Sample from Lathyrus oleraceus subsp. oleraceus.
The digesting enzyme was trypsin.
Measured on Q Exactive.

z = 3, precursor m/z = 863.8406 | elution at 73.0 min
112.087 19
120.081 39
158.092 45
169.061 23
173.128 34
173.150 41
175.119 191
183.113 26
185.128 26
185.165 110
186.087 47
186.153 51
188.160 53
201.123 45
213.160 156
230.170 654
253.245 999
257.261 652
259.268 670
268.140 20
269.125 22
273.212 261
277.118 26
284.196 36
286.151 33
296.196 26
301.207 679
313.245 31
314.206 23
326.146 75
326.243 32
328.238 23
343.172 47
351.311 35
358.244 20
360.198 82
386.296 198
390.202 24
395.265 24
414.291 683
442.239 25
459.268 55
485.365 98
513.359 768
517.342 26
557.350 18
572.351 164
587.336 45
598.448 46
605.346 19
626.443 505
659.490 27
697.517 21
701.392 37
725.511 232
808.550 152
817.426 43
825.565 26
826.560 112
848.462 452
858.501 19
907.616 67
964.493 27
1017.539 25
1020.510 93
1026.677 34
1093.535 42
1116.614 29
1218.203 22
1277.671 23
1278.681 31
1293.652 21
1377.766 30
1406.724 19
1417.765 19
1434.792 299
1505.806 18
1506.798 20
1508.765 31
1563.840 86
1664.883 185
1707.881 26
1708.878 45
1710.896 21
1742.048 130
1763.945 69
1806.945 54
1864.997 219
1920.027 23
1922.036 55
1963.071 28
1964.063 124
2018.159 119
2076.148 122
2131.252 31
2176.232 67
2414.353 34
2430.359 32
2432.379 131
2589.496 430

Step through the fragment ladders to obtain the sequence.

Taking the precursor at m/z 863.8406 with its charge of 3+, we get a neutral mass of 2588.500 Da.

Take water plus a proton (19.018) as the start and read the y series from the C-terminus:
y1 175.119: +156.101 = R
y3 360.198: +185.079 = a gap that could be A + N, or G + Q
y4 459.268: +99.070 = V
y5 572.351: +113.083 = L/I
y6 701.392: +129.041 = E
y7 848.462: +147.070 = F
y9 1020.510: +172.048 = a gap that could be D + G
y10 1377.766: +357.256 = K(+229.16)
y11 1434.792: +57.026 = G
y12 1563.840: +129.048 = E
y13 1664.883: +101.043 = T
y14 1763.945: +99.062 = V
y15 1864.997: +101.052 = T
y16 1964.063: +99.066 = V
y18 2176.232: +212.169 = a gap that could be L/I + V
Final y -> MH+: 413.28 = a gap that could be A + L/I, after taking off the terminal +229.16

The b series goes from the N-terminus, and its starting value is a proton (1.007):
b1 301.207: +300.200 = A with the terminal +229.16
b2 414.291: +113.084 = L/I
b3 513.359: +99.068 = V
b4 626.443: +113.084 = L/I
b5 725.511: +99.068 = V
b6 826.560: +101.049 = T
b8 1026.677: +200.117 = a gap that could be L/I + S, or T + V
b? 1742.048: +715.371 = an unassigned stretch
b? 2018.159: +276.111 = a gap that could be E + F
b? 2131.252: +113.093 = L/I

Result: (+229.16)-ALVLVTVTEGK(+229.16)<172.048>FELV<185.079>R, incomplete where a mass is shown. L stands for leucine or isoleucine, which have the same mass.

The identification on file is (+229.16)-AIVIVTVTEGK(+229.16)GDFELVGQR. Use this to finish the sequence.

- GD: calculated 172.048, observed 172.048
- GQ: calculated 185.080, observed 185.079
Its calculated mass is 2588.494 Da, and the precursor gives 2588.500.

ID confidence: confident
Fragment assignments: y1 at 175.119, y3 at 360.198, y4 at 459.268, y5 at 572.351, y6 at 701.392, y7 at 848.462, y9 at 1020.510, y10 at 1377.766, y11 at 1434.792, y12 at 1563.840, y13 at 1664.883, y14 at 1763.945, y15 at 1864.997, y16 at 1964.063, y18 at 2176.232, b1 at 301.207, b2 at 414.291, b3 at 513.359, b4 at 626.443, b5 at 725.511, b6 at 826.560, b8 at 1026.677, b13 at 1742.048, b15 at 2018.159, b16 at 2131.252, y1-NH3 at 158.092, y2-NH3 at 286.151, y3-NH3 at 343.172, y4-NH3 at 442.239, y11-NH3 at 1417.765, b6-H2O at 808.550, b7-H2O at 907.616, a1 at 273.212, a2 at 386.296, a3 at 485.365, a4 at 598.448, a5 at 697.517, precursor at 2589.496, int. VT-CO at 173.128, int. VT-H2O at 183.113, int. IV-CO at 185.165, int. GQ at 186.087, int. VT at 201.123, int. IV at 213.160, int. FE at 277.118, int. IVT-H2O at 296.196, int. IVT at 314.206, int. IVI at 326.243, int. FEL at 390.202, int. GK(+229.16)GD at 587.336, Imm-R-NH3 at 112.087, Imm-F at 120.081, tag ion at 230.170